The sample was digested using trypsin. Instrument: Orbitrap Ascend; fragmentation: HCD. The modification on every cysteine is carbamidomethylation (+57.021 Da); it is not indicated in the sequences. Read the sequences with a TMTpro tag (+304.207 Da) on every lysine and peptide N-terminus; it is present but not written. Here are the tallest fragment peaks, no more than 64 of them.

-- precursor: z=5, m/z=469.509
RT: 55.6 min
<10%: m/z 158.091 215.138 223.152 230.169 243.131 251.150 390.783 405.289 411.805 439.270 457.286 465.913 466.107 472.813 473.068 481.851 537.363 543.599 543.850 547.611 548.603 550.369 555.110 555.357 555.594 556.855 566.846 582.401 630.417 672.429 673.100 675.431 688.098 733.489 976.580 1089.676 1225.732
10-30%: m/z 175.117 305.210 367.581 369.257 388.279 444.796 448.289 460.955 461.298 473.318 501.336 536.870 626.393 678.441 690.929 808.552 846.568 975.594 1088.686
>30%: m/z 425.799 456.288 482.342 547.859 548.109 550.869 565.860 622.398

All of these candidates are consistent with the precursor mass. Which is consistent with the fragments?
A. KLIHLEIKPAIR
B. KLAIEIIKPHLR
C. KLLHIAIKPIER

Answer: A

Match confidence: 0.99
Identified fragments: 158.091 [y1-NH3] | 175.117 [y1] | 215.138 [int. LE-CO] | 243.131 [int. LE] | 305.210 [cleaved tag] | 367.581 [b4+++] | 369.257 [b1++] | 425.799 [b2++] | 444.796 [y5++] | 448.289 [b6+++] | 456.288 [y4] | 460.955 [y9+++] | 466.107 [precursor-NH3^5] | 482.342 [b3++] | 501.336 [y6++] | 550.869 [b4++] | 556.855 [y7-H2O++] | 565.860 [y7++] | 622.398 [y8++] | 675.431 [int. EIK] | 690.929 [y9++]